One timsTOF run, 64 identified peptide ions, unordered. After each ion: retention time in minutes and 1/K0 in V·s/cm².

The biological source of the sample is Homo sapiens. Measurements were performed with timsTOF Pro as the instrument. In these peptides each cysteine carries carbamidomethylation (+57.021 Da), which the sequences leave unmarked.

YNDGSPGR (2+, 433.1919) RT 0.8 min; 1/K0 = 0.774
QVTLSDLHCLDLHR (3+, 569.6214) RT 53.9 min; 1/K0 = 0.823
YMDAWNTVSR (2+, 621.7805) RT 47.1 min; 1/K0 = 0.908
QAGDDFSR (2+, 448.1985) RT 16.1 min; 1/K0 = 0.798
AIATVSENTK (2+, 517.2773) RT 21.5 min; 1/K0 = 0.844
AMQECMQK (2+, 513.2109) RT 15.3 min; 1/K0 = 0.827
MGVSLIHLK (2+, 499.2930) RT 48.8 min; 1/K0 = 0.887
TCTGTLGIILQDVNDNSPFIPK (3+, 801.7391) RT 99.4 min; 1/K0 = 0.984
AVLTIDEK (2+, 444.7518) RT 35.4 min; 1/K0 = 0.802
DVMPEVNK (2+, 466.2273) RT 33.1 min; 1/K0 = 0.788
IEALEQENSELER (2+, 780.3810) RT 42.9 min; 1/K0 = 1.022
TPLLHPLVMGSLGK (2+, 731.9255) RT 99.1 min; 1/K0 = 1.046
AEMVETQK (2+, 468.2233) RT 14.6 min; 1/K0 = 0.812
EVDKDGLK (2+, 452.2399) RT 3.9 min; 1/K0 = 0.807
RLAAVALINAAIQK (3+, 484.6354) RT 64.9 min; 1/K0 = 0.829
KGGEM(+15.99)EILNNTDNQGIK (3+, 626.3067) RT 33.0 min; 1/K0 = 0.859
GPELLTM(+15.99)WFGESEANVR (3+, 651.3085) RT 91.0 min; 1/K0 = 0.902
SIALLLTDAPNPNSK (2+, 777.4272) RT 66.9 min; 1/K0 = 1.037
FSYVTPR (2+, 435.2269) RT 34.4 min; 1/K0 = 0.817
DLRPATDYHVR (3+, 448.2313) RT 29.7 min; 1/K0 = 0.764
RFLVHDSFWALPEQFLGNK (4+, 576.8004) RT 86.6 min; 1/K0 = 0.867
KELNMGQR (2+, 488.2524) RT 4.9 min; 1/K0 = 0.810
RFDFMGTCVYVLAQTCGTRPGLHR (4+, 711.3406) RT 68.2 min; 1/K0 = 0.909
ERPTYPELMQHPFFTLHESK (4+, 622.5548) RT 62.0 min; 1/K0 = 0.890
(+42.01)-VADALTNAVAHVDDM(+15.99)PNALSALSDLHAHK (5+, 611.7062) RT 65.7 min; 1/K0 = 0.922
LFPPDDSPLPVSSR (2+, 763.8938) RT 62.5 min; 1/K0 = 1.005
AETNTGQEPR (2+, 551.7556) RT 3.2 min; 1/K0 = 0.847
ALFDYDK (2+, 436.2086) RT 43.2 min; 1/K0 = 0.780
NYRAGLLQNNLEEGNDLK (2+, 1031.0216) RT 67.2 min; 1/K0 = 1.192
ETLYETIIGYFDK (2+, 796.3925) RT 103.4 min; 1/K0 = 1.045
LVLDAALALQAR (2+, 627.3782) RT 72.4 min; 1/K0 = 0.966
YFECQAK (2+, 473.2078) RT 20.4 min; 1/K0 = 0.823
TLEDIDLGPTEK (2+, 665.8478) RT 51.8 min; 1/K0 = 0.968
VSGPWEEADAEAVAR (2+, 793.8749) RT 54.0 min; 1/K0 = 1.027
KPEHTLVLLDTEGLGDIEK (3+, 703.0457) RT 64.3 min; 1/K0 = 0.915
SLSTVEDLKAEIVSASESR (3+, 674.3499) RT 70.1 min; 1/K0 = 0.966
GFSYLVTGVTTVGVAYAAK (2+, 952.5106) RT 82.1 min; 1/K0 = 1.157
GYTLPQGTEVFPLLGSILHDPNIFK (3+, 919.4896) RT 106.9 min; 1/K0 = 0.989
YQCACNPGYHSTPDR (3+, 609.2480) RT 22.7 min; 1/K0 = 0.835
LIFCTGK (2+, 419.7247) RT 40.7 min; 1/K0 = 0.777
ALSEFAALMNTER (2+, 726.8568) RT 70.6 min; 1/K0 = 1.001
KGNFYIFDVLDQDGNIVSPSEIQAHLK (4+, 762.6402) RT 93.4 min; 1/K0 = 0.981
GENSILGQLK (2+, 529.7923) RT 47.8 min; 1/K0 = 0.870
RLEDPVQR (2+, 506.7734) RT 21.3 min; 1/K0 = 0.839
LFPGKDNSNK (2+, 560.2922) RT 54.8 min; 1/K0 = 0.891
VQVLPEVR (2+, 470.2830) RT 44.4 min; 1/K0 = 0.826
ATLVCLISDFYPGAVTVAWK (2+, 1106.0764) RT 106.6 min; 1/K0 = 1.260
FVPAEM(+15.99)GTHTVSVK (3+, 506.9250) RT 31.9 min; 1/K0 = 0.802
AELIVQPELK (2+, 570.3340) RT 53.6 min; 1/K0 = 0.904
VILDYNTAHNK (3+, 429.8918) RT 29.5 min; 1/K0 = 0.773
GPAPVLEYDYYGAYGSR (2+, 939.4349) RT 65.2 min; 1/K0 = 1.126
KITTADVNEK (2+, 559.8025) RT 14.9 min; 1/K0 = 0.872
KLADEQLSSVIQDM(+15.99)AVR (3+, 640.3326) RT 55.1 min; 1/K0 = 0.873
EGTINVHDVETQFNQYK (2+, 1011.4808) RT 58.1 min; 1/K0 = 1.161
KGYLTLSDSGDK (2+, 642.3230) RT 31.3 min; 1/K0 = 0.942
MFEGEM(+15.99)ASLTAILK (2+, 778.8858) RT 76.8 min; 1/K0 = 1.030
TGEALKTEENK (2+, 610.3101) RT 8.9 min; 1/K0 = 0.942
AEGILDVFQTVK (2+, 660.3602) RT 80.3 min; 1/K0 = 0.968
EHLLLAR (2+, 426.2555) RT 28.0 min; 1/K0 = 0.804
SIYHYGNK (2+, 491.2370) RT 14.6 min; 1/K0 = 0.836
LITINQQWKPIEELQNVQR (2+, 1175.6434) RT 73.2 min; 1/K0 = 1.279
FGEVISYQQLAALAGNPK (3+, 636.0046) RT 84.0 min; 1/K0 = 0.918
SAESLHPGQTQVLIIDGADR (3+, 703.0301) RT 53.4 min; 1/K0 = 0.902
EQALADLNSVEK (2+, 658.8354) RT 45.3 min; 1/K0 = 0.957